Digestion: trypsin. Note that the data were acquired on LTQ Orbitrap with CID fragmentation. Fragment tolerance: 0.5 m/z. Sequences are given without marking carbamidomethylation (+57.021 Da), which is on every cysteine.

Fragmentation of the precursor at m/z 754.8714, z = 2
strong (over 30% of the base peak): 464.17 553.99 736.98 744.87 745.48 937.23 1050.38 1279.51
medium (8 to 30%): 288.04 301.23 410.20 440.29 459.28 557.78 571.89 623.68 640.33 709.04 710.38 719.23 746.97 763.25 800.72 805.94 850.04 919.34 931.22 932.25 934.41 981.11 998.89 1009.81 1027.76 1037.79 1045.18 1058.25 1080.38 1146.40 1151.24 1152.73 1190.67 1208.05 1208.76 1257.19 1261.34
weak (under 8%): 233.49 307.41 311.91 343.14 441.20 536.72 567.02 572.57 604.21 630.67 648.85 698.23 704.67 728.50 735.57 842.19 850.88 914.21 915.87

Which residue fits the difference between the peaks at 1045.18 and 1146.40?
They sit 101.22 apart, and that matches threonine (T) (residue mass 101.05).

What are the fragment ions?
459.28 = b5 | 464.17 = y4 | 553.99 = b6-H2O | 571.89 = b6 | 640.33 = y12^2+ | 745.48 = precursor-H2O^2+ | 763.25 = y6 | 850.04 = y7 | 850.88 = y7 M+1 | 914.21 = b9-H2O | 919.34 = y8-H2O | 937.23 = y8 | 1045.18 = b10 | 1050.38 = y9 | 1146.40 = b11 | 1151.24 = y10 | 1279.51 = y12

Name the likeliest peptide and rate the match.
NDAGTISSWLTESK
Match confidence: 99%

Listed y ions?
y4, y6, y7, y8, y9, y10 and y12.